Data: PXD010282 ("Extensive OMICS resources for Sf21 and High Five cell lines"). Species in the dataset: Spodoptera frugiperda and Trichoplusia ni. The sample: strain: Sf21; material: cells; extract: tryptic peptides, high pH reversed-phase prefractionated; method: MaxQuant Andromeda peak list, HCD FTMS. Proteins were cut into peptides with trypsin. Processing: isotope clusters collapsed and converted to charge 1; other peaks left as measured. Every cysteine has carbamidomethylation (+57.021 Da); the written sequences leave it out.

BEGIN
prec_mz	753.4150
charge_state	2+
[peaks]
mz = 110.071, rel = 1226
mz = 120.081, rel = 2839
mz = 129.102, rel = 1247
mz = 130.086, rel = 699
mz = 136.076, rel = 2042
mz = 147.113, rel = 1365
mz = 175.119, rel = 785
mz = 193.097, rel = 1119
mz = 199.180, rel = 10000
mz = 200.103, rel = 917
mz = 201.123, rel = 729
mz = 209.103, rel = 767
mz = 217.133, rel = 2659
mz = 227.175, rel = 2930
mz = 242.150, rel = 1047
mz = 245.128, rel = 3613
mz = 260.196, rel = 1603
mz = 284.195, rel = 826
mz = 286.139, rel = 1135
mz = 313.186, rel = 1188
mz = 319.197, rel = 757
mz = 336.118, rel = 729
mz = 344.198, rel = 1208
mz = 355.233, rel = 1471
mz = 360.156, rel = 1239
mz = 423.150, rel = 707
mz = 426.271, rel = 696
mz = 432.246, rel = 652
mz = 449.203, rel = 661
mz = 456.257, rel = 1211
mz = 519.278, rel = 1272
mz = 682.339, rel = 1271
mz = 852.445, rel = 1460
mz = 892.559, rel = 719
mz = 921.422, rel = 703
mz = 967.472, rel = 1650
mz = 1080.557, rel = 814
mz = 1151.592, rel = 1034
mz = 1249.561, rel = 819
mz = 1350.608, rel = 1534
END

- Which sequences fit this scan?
  ILQAIDGLYSGDIK [99%]

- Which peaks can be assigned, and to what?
  y1-H2O 129.102; y1-NH3 130.086; imm Y 136.076; y1 147.113; a2 199.180; internal QA 200.103; b2 227.175; internal LQ 242.150; y2 260.196; internal IDG 286.139; internal LQA 313.186; b3 355.233; internal YSGD 423.150; b4 426.271; y4 432.246; internal DGLY 449.203; y5 519.278; y6 682.339; y8 852.445; y9 967.472; y10 1080.557; y11 1151.592

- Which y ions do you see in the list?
  y1, y2, y4, y5, y6, y8, y9, y10 and y11.

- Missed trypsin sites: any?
  None.

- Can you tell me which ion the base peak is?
  The ion a2 accounts for m/z 199.180: the first 2 residues (IL), charge 1+, minus CO.